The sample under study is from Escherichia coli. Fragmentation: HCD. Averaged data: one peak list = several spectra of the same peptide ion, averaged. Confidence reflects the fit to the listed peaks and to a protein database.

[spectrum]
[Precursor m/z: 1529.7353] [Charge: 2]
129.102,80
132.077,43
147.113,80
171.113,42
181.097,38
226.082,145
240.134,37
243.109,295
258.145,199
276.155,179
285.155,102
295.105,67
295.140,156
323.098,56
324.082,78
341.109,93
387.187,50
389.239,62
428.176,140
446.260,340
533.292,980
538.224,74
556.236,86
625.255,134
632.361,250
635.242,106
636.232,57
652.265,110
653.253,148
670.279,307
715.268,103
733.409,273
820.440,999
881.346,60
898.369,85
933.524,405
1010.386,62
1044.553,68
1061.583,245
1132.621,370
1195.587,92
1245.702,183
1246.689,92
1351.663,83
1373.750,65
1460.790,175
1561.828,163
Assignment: NQDPTNPMENNELTSQLAQISTVSGIEK
Chance of being right: 0.99
Runners-up: none found
Formula: C126H208N36O50S
Backbone bonds with an ion: 19 of 27
Species: Escherichia coli
Residues whose order the peaks leave open: N1-Q2, D3-T5, P7-M8, E9-L13
Matched peaks: y1 (147.113); y2 (276.155); y3 (389.239); y4 (446.260); y5 (533.292); y6 (632.361); y7 (733.409); y8 (820.440); y9 (933.524); y10 (1061.583); y11 (1132.621); y12 (1245.702); y13 (1373.750); y14 (1460.790); y15 (1561.828); b2 (243.109); b5 (556.236); b6 (670.279); b8 (898.369); y1-H2O (129.102); y2-H2O (258.145); y10-NH3 (1044.553); b2-NH3 (226.082); b3-NH3 (341.109); b5-H2O (538.224); b6-H2O (652.265); b6-NH3 (653.253); b8-NH3 (881.346); b9-NH3 (1010.386); int(GI) (171.113); int(SGIE) (387.187); int(DPTN) (428.176); int(PMENNE) (715.268); y12 13C (1246.689)